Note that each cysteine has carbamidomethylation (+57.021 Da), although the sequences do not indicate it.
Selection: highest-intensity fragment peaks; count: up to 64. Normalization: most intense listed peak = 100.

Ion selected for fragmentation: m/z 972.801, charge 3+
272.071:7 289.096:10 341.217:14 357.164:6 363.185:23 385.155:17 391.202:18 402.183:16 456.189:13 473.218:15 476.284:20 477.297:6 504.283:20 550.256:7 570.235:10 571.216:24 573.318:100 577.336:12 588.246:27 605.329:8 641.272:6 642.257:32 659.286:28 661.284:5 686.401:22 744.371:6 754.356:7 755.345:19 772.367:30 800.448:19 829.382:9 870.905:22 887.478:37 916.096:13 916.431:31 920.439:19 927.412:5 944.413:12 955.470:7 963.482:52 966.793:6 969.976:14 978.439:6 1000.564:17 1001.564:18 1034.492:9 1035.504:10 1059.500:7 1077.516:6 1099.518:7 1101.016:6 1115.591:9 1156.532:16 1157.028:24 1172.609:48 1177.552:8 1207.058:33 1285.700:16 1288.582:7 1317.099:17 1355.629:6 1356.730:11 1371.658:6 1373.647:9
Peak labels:
341.217 → b4
476.284 → a5
504.283 → b5
577.336 → a6
605.329 → b6
870.905 → y16(2+)
916.096 → y25(3+)
916.431 → y25(3+) isotope
920.439 → y17(2+)
966.793 → precursor-H2O(3+)
969.976 → y18(2+)
978.439 → b9
1034.492 → y19(2+)
1059.500 → b10-H2O
1077.516 → b10
1156.532 → y21(2+)
1157.028 → y21(2+) isotope
1177.552 → y11
1207.058 → y22(2+)
1288.582 → y23(2+)
1317.099 → y24(2+)
1373.647 → y25(2+)
Assignment: GILGYTDEEVVSTDFIGDTHSSIFDAK, probability 90%
Modifications: none; Matched intensity: 30%; Bond coverage: 10 of 26

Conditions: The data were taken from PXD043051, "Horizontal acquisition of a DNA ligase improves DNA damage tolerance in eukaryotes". Biological source: Adineta vaga. The digestion used trypsin. Mass spectrometer: timsTOF Pro.